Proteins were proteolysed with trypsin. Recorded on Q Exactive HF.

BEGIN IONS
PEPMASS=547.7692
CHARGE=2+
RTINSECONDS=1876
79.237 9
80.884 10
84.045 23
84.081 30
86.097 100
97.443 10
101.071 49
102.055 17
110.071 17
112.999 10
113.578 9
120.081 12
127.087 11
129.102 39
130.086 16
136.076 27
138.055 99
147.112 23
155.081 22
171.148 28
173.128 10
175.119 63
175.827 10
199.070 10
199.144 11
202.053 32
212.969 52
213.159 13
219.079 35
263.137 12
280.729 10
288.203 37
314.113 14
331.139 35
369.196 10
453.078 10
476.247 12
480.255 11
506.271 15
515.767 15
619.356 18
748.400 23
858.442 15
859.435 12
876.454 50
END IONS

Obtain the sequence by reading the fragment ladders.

The precursor at m/z 547.7692 with charge 2+ has a neutral mass of 1093.524 Da.

y series, read from the C-terminus, beginning at water plus a proton (19.018):
y1 175.119: +156.101 = R
y2 288.203: +113.084 = L/I
y? 506.271: +218.068 = a gap that fits A + M(+15.99), or M + S (order open)
y? 619.356: +113.085 = L/I
y? 748.400: +129.044 = E
y? 876.454: +128.054 = Q
Delta mass, final y ion to intact peptide (MH+): 218.08 = a gap that fits A + M(+15.99), or M + S (order open)

So far the sequence reads <218.08>QEL<218.068>LR, with masses in place of the unread parts. Read L as L or I.

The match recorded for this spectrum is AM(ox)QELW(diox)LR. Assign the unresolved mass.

AM(ox) accounts for the 218.08 gap (calc. 218.073).
W(diox) accounts for the 218.068 gap (calc. 218.069).
Its calculated mass is 1093.523 Da, and the precursor gives 1093.524.

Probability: 90%
Peak labels:
175.119 y1
288.203 y2
506.271 y3
619.356 y4
748.400 y5
876.454 y6
219.079 b2
858.442 y6-H2O
859.435 y6-NH3
155.081 b2-CH4SO
515.767 parent-CH4SO++
84.045 immonium E-H2O
86.097 immonium L/I
101.071 immonium Q
102.055 immonium E